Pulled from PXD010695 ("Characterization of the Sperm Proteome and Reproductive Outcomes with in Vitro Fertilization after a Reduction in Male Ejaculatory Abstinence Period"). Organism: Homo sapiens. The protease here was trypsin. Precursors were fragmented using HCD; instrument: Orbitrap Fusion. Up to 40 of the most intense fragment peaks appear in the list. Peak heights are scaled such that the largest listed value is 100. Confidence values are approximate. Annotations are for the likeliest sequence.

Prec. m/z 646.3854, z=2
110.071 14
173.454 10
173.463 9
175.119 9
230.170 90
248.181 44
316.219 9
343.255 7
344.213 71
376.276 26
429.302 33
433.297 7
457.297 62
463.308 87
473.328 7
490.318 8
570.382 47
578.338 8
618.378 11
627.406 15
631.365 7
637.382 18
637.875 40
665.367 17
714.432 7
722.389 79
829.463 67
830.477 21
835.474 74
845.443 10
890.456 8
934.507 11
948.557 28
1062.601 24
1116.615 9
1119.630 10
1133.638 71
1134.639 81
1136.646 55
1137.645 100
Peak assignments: y1 +K[TMT6plex] = 376.28; y2 +S = 463.31; y3 +D = 578.34; y4 +S = 665.37; y5 +G = 722.39; y6 +L = 835.47; y7 +I = 948.56; b1 +[TMT6plex]-N = 344.21; b2 +I = 457.30; b3 +L = 570.38; b4 +G = 627.41; b5 +S = 714.43; b6 +D = 829.46; a1 = 316.22; a2 = 429.30; precursor-18(2+) = 637.38; precursor-17(2+) = 637.88; whole tag = 230.17
Top hit: [TMT6plex]-NILGSDSK[TMT6plex]
Assignment confidence: 99%
Alternatives: -
Chemical formula: C50[13C]8H100N12[15N]2O18
Theoretical neutral mass: 1290.7549 Da
Share of listed intensity explained: 59%
Bond coverage: 7 of 7
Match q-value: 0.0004
Protein match: Matrix-remodeling-associated protein 5 (MXRA5, Q9NR99)
Measured neutral mass: 1290.756 Da
Stretches of unproven order: none